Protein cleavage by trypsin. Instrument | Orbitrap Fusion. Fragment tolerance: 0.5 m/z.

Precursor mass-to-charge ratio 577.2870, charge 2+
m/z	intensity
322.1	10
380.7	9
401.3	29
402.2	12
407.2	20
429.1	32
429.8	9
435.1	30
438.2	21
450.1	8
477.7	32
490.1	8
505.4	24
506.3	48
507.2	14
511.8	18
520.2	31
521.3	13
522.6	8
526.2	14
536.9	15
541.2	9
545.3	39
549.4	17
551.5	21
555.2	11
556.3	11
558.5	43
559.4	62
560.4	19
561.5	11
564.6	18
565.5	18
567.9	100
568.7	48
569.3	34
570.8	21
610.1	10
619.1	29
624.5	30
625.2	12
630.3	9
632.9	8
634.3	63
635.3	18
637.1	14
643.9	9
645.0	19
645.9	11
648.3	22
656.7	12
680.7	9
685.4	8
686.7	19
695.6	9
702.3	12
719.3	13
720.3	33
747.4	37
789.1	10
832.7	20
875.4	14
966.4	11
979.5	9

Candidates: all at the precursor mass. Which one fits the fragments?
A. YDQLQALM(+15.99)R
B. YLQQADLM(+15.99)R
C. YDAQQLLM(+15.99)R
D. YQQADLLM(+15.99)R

The answer is A.

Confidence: firm, 99%
Labelled peaks:
- y2, 322.1
- b3, 407.2
- y3, 435.1
- y4, 506.3
- y4 M+1, 507.2
- b4, 520.2
- b4 M+1, 521.3
- prec-17^2, 569.3
- b5-18, 630.3
- y5, 634.3
- y5 M+1, 635.3
- b5, 648.3
- b6-17, 702.3
- b6, 719.3
- y6, 747.4
- y7, 875.4
- b8, 979.5